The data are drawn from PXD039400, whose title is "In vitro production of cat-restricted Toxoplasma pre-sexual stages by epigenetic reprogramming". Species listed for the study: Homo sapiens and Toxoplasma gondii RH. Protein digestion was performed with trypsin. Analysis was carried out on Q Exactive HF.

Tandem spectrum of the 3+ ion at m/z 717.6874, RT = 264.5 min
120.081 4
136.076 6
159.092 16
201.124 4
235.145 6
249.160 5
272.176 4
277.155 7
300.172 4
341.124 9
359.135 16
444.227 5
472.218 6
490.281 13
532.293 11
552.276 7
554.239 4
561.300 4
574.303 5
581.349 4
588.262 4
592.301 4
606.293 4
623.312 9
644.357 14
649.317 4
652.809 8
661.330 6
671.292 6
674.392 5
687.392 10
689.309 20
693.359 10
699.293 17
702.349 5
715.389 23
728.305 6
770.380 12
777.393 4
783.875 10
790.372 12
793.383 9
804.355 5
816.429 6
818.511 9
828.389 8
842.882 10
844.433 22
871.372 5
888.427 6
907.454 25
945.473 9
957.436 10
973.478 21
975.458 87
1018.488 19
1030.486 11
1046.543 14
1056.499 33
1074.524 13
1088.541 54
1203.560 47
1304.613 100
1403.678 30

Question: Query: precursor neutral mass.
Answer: Neutral mass = 3 × (m/z − 1.00728) = 2150.040 Da.

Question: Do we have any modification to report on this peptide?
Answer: No, nothing to report.

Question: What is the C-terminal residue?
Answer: Lysine, i.e. K.

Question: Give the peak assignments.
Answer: 532.293 (y4), 661.330 (y5 +E), 790.372 (y6 +E), 975.458 (y8 +GQ), 1088.541 (y9 +L), 1203.560 (y10 +D), 1304.613 (y11 +T), 652.809 (y11^2+), 1403.678 (y12 +V), 702.349 (y12^2+), 783.875 (y13^2+ +Y), 359.135 (b3 +GDW), 472.218 (b4 +L), 957.436 (y8-18), 341.124 (b3-18), 444.227 (a4), 201.124 (internal VT), 249.160 (internal IY-28), 272.176 (internal WL-28), 277.155 (internal IY), 300.172 (internal WL), 120.081 (imm F), 136.076 (imm Y), 159.092 (imm W)

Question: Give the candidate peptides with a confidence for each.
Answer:
1) GDWLIYVTDLGQEEHFTK (prob. 0.99)
Probably co-isolated: RYGLPGAEETLMQEFNQHFASGNFK [z=4] - 490.281 (b4), 552.276 (y5), 623.312 (y6), 715.389 (b7), 770.380 (y7), 844.433 (b8), 973.478 (b9), 1074.524 (b10)